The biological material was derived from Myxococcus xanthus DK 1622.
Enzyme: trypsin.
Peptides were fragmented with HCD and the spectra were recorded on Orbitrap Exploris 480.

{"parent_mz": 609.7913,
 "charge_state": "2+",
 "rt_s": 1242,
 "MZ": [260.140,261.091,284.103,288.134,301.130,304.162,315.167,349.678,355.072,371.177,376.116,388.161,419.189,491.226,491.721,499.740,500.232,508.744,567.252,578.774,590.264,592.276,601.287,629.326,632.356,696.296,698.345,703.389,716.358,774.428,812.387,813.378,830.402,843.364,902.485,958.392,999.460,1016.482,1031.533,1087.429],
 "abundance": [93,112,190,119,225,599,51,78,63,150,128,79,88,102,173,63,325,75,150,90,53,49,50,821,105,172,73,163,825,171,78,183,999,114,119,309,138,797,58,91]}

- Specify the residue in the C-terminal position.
  That is arginine (R).

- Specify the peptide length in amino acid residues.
  Its length is 10 residues.

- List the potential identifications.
  TTWNSPLDER
Posterior probability: 99%

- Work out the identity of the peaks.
  internal TW-CO 260.140
internal TW 288.134
internal WN 301.130
y2 304.162
y5^2 315.167
y6-H2O^2 349.678
internal WNS 388.161
y3 419.189
y8-H2O^2 499.740
y8-NH3^2 500.232
y8^2 508.744
b5 590.264
y5 629.326
y6-H2O 698.345
y6 716.358
y7-H2O 812.387
y7-NH3 813.378
y7 830.402
y8-NH3 999.460
y8 1016.482
Probable second peptide in the scan: TSEQAASWALR, 2+, precursor 610.31. Ions: y5 632.356, y6 703.389, y7 774.428, y8 902.485, y9 1031.533